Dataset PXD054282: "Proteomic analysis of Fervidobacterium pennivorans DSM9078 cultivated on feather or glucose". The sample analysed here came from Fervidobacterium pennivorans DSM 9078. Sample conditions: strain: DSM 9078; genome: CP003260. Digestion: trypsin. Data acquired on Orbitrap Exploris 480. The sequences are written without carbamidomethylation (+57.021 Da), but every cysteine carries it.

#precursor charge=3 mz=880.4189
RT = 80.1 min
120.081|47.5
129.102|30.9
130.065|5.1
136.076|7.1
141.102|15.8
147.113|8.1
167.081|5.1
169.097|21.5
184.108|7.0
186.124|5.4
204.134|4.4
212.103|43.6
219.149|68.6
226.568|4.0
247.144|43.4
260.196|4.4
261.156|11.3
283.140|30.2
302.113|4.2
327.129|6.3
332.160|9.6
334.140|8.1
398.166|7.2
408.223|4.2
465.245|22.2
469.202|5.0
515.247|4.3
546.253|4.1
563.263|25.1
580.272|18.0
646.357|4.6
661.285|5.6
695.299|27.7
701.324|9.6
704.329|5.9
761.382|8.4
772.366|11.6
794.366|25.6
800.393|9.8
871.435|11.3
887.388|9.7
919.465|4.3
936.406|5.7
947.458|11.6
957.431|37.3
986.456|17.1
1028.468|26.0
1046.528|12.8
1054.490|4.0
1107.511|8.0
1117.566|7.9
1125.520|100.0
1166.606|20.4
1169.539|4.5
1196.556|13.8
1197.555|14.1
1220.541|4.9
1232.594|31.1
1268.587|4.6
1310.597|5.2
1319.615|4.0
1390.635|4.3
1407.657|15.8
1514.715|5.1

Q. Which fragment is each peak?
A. 120.081 = F immonium, 129.102 = y(1)-H2O, 136.076 = Y immonium, 141.102 = internal AP-CO, 147.113 = y(1), 169.097 = internal AP, 184.108 = internal PN-CO, 186.124 = y(2)-H2O, 204.134 = y(2), 212.103 = internal PN, 219.149 = a(2), 247.144 = b(2), 261.156 = y(3), 283.140 = internal PNA, 302.113 = internal DW, 327.129 = internal DPN, 332.160 = internal PAY, 398.166 = internal ADPN, 408.223 = y(4), 465.245 = y(5), 546.253 = internal PAYVD, 563.263 = y(11) 2+, 580.272 = y(6), 646.357 = b(6), 661.285 = internal PAYVDD, 695.299 = y(7), 704.329 = y(14) 2+, 761.382 = b(7), 794.366 = y(8), 919.465 = a(8), 947.458 = b(8), 957.431 = y(9), 1028.468 = y(10), 1046.528 = b(9), 1107.511 = y(11)-H2O, 1117.566 = b(10), 1125.520 = y(11), 1196.556 = y(12), 1197.555 = y(12) M+1, 1232.594 = b(11), 1310.597 = y(13), 1390.635 = y(14)-NH3, 1407.657 = y(14), 1514.715 = b(14)

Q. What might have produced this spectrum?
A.
- FVVDGKDWVADPNAPAYVDDGFGGK: almost certain

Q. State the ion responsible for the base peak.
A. The ion y(11) accounts for m/z 1125.520: the last 11 residues (PAYVDDGFGGK), charge 1+.

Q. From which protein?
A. Glycoside hydrolase family 13 (Ferpe_1722, H9UE35), residues 199 to 223.

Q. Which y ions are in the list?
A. y1, y2, y3, y4, y5, y6, y7, y8, y9, y10, y11, y12, y13 and y14.